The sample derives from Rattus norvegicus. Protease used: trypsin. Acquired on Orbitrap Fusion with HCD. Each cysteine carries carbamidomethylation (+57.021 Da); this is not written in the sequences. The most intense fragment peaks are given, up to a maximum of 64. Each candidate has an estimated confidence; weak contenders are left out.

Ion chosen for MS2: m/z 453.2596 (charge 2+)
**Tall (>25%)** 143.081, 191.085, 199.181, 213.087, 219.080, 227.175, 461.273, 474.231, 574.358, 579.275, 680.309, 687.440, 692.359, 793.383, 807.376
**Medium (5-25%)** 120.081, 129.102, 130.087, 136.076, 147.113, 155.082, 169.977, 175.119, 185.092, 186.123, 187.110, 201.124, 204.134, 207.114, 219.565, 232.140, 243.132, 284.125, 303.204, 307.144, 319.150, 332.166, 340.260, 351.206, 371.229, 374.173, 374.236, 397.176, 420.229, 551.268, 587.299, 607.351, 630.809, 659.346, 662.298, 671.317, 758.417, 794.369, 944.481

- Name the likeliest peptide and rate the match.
  * SMLLSAVGK (prob. 99%)

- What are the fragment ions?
  687.440: y7+ | 191.085: a2+ | 219.080: b2+ | 574.358: y6+ | 461.273: y5+ | 303.204: y3+ | 204.134: y2+ | 129.102: y1-H2O+ | 147.113: y1+ | 186.123: y2-H2O+ | 130.087: y1-NH3+ | 332.166: b3+ | 374.236: y4+ | 371.229: int LSAV | 187.110: y2-NH3+

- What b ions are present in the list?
  b2 and b3.

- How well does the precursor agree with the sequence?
  m/z (calc) = 453.2599; error = -0.6 ppm.

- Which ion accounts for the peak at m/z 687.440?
  m/z 687.440, ion y7+, the last 7 residues (LLSAVGK), charge 1+.

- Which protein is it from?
  ATP binding cassette subfamily F member 2 (Abcf2, A0A096MIV5), residues 129 to 137.